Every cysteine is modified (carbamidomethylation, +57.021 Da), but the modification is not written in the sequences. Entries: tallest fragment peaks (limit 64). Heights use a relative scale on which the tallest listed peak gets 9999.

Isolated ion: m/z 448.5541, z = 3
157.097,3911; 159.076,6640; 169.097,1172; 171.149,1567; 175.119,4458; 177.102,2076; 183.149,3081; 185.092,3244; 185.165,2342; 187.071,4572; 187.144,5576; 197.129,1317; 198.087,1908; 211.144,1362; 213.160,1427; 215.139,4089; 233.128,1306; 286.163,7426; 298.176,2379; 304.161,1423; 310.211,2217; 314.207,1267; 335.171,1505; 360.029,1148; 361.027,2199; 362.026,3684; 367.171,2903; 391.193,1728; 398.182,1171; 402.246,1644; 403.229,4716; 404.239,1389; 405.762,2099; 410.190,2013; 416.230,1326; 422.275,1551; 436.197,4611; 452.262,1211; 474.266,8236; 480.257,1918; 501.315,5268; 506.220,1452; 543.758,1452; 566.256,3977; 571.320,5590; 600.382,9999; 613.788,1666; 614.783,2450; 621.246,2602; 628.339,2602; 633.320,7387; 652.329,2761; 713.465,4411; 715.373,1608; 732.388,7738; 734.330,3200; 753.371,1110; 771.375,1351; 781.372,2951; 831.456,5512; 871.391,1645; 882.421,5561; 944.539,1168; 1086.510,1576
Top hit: VGTGFTEDDFKK
Assignment confidence: very likely, 90%
Molecular formula: C60H90N14O21 | Mass error: -0.0 ppm | Backbone bonds with an ion: 6 of 11 | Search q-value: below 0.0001 | From protein: Probable DNA ligase (lig, O67398) | Precursor neutral mass: 1342.640 Da | Residues the ladder does not order: V1-G2, G4-F5, F10-K12
Matched peaks:
157.097  b2
391.193  y6++
422.275  y3
543.758  y9++
613.788  y11-H2O++
652.329  y5
781.372  y6
882.421  y7
1086.510  y9
Probable co-eluting peptide: GELTIVVGGDKEK (3+), giving b2 187.071, y6 633.320, y7 732.388, y8 831.456, y9 944.539

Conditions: Origin (species): Aquifex aeolicus. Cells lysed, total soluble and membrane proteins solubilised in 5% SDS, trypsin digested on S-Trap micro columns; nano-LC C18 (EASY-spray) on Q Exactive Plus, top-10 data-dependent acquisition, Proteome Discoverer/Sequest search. Recorded for this sample: strain: VF5; material: cells; medium: SME mineral medium with thiosulfate under H2/CO2; time: late exponential phase; extract: total protein extract (5% SDS), S-Trap digestion. Protease used: trypsin. Fragmentation by HCD.